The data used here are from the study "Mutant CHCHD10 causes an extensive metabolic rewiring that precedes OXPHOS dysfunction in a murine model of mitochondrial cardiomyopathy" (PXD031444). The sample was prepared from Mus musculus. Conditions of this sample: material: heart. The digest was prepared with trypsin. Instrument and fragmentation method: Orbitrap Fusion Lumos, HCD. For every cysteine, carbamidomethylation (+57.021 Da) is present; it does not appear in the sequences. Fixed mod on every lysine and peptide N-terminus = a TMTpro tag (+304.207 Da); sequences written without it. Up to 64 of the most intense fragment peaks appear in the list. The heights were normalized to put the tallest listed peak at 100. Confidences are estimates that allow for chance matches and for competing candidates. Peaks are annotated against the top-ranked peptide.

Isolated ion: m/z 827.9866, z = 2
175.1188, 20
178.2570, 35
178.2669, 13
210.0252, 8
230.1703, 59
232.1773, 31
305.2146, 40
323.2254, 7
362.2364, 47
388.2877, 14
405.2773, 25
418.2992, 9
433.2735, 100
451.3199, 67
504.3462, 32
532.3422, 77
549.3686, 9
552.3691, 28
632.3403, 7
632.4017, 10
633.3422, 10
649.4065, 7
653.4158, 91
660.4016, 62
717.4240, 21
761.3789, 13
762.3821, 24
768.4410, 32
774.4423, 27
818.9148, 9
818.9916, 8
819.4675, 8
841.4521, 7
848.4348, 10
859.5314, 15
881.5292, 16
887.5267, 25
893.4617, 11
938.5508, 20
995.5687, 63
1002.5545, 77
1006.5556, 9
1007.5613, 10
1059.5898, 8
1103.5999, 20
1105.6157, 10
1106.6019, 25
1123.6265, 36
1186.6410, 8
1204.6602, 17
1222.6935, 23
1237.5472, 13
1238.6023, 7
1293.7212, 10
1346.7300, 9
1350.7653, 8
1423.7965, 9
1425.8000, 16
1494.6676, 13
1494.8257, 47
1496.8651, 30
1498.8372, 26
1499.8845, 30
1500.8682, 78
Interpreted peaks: 305.2146 [tag ion]; 362.2364 [b1]; 405.2773 [a2]; 433.2735 [b2]; 451.3199 [y1]; 504.3462 [a3]; 532.3422 [b3]; 552.3691 [y2]; 632.4017 [a4]; 653.4158 [y3]; 660.4016 [b4]; 717.4240 [b5]; 768.4410 [y4]; 774.4423 [b6]; 819.4675 [parent-NH3²⁺]; 859.5314 [a7]; 881.5292 [y5]; 887.5267 [b7]; 938.5508 [y6]; 995.5687 [y7]; 1002.5545 [b8]; 1103.5999 [b9]; 1105.6157 [y8-H2O]; 1106.6019 [y8-NH3]; 1123.6265 [y8]; 1186.6410 [b10-H2O]; 1204.6602 [b10]; 1222.6935 [y9]; 1293.7212 [y10]
What it could be:
1. GAVQGGLDTTK: confident
Precursor neutral mass: 1653.959 Da
Residues whose order the peaks leave open: none